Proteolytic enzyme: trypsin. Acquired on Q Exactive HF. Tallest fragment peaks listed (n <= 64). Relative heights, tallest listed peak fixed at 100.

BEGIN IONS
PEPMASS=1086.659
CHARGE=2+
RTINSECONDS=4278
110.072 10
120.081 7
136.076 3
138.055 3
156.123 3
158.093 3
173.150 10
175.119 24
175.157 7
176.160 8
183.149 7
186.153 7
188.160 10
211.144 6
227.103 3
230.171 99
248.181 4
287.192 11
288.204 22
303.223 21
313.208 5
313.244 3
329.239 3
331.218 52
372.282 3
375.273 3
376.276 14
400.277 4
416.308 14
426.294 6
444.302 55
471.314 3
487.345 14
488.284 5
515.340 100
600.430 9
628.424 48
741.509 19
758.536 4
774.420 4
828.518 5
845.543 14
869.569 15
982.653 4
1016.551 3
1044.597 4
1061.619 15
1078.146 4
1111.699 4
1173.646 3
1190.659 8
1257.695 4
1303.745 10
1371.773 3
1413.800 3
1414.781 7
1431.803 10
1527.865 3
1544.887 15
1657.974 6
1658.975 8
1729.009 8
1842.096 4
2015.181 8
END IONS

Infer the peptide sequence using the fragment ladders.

Precursor neutral mass is 2171.303 Da (m/z 1086.659, charge state 2+).

With water plus a proton (19.018) as the starting point, the y ladder from the C-terminus reads:
y1 175.119: +156.101 = R
y2 288.204: +113.085 = L/I
y4 488.284: +200.080 = perhaps A + E (order unknown)
y5 845.543: +357.259 = K(+229.16)
y7 1061.619: +216.076 = perhaps D + T, or E + S (order unknown)
y8 1190.659: +129.040 = E
y9 1303.745: +113.086 = L/I
y10 1431.803: +128.058 = Q
y11 1544.887: +113.084 = L/I
y12 1657.974: +113.087 = L/I
y13 1729.009: +71.035 = A
y14 1842.096: +113.087 = L/I
The gap from the last y ion to the whole peptide (MH+) is 330.21, which corresponds to T with the terminal +229.16

b-ion ladder, read starting at the N-terminus, from a single proton (1.007):
b1 331.218: +330.211 = T with the terminal +229.16
b2 444.302: +113.084 = L/I
b3 515.340: +71.038 = A
b4 628.424: +113.084 = L/I
b5 741.509: +113.085 = L/I
b6 869.569: +128.060 = Q
b7 982.653: +113.084 = L/I
b8 1111.699: +129.046 = E

That gives [TMT6plex]-TLALLQLE{216.076}K[TMT6plex]{200.080}LR; these steps do not settle the rest. Any L could be I.

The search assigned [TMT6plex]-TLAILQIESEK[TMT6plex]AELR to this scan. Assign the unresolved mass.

Gap 216.076 -> SE (216.075)
Gap 200.080 -> AE (200.080)
The peptide's calculated mass is 2171.293 Da.

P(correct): 0.99
Peak labels: [(158.09, "y1-NH3"), (175.12, "y1"), (230.17, "cleaved tag"), (288.20, "y2"), (303.22, "a1"), (331.22, "b1"), (416.31, "a2"), (426.29, "b2-H2O"), (444.30, "b2"), (487.35, "a3"), (488.28, "y4"), (515.34, "b3"), (600.43, "a4"), (628.42, "b4"), (741.51, "b5"), (828.52, "y5-NH3"), (845.54, "y5"), (869.57, "b6"), (982.65, "b7"), (1044.60, "y7-NH3"), (1061.62, "y7"), (1078.15, "parent-NH3++"), (1111.70, "b8"), (1190.66, "y8"), (1303.75, "y9"), (1413.80, "y10-H2O"), (1414.78, "y10-NH3"), (1431.80, "y10"), (1527.87, "y11-NH3"), (1544.89, "y11"), (1657.97, "y12"), (1658.98, "y12 isotope"), (1729.01, "y13"), (1842.10, "y14")]